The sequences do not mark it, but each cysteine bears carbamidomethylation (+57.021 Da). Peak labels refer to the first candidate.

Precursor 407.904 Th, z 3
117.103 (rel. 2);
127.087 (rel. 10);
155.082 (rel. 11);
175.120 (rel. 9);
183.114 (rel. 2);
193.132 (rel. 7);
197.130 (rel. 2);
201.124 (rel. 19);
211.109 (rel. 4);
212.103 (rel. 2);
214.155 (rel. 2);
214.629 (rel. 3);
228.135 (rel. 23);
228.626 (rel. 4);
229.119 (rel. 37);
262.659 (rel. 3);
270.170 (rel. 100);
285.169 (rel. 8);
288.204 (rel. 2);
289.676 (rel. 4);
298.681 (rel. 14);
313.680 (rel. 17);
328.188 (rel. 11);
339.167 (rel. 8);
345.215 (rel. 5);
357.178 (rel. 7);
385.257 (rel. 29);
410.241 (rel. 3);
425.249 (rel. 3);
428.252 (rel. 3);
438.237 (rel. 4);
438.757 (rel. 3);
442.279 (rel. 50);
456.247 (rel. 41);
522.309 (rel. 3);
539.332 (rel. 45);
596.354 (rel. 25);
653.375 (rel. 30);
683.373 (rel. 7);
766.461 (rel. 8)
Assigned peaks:
175.120 y1
288.204 y2
385.257 y3
193.132 y3++
442.279 y4
539.332 y5
270.170 y5++
596.354 y6
298.681 y6++
653.375 y7
766.461 y8
229.119 b2
328.188 b3
456.247 b4
683.373 b7
425.249 y4-NH3
522.309 y5-NH3
211.109 b2-H2O
438.237 b4-H2O
201.124 a2
428.252 a4
127.087 GP-CO internal
155.082 GP internal
212.103 GGP internal
228.135 VQ internal
339.167 EVQ-H2O internal
357.178 EVQ internal
Top candidate: VEVQIGGPGPLR
Confidence: confident
Lower-ranked matches: none in contention
Mods: none
Elemental formula: C54H92N16O16
Monoisotopic mass: 1220.6877 Da
Backbone bonds with an ion: 10 of 11
From protein: Lysyl oxidase homolog 3 (LOXL3, P58215)
Position in protein: 430-441
Protein's organism: Homo sapiens

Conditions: The origin of the sample is Homo sapiens. Digestion: trypsin. Frag. method: HCD.